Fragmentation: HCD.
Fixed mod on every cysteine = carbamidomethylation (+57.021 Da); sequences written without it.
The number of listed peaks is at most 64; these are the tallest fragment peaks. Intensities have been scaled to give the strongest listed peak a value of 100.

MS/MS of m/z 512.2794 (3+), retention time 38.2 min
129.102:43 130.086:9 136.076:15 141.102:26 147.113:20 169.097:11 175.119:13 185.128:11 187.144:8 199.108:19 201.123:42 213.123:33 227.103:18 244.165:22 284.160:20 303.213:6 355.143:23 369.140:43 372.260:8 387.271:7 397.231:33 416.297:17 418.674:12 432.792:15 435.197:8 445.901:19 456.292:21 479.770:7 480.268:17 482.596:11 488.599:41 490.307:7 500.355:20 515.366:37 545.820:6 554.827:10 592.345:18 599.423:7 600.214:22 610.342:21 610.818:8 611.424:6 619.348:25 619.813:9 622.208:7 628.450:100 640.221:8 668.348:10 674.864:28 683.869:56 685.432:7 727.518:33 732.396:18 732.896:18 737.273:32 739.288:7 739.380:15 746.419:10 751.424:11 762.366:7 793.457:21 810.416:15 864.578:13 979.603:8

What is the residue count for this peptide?
Residues: 13.

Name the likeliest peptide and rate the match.
  APEEEDHVLVLRK - secure, 99%

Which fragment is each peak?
[(147.11, "y1+"), (303.21, "y2+"), (416.30, "y3+"), (515.37, "y4+"), (628.45, "y5+"), (727.52, "y6+"), (864.58, "y7+"), (432.79, "y7++"), (979.60, "y8+"), (490.31, "y8++"), (554.83, "y9++"), (619.35, "y10++"), (683.87, "y11++"), (732.40, "y12++"), (488.60, "y12+++"), (169.10, "b2+"), (129.10, "y1-H2O+"), (130.09, "y1-NH3+"), (611.42, "y5-NH3+"), (545.82, "y9-H2O++"), (610.34, "y10-H2O++"), (674.86, "y11-H2O++"), (141.10, "a2+"), (600.21, "int. PEEED"), (737.27, "int. PEEEDH"), (732.90, "y12++ 13C")]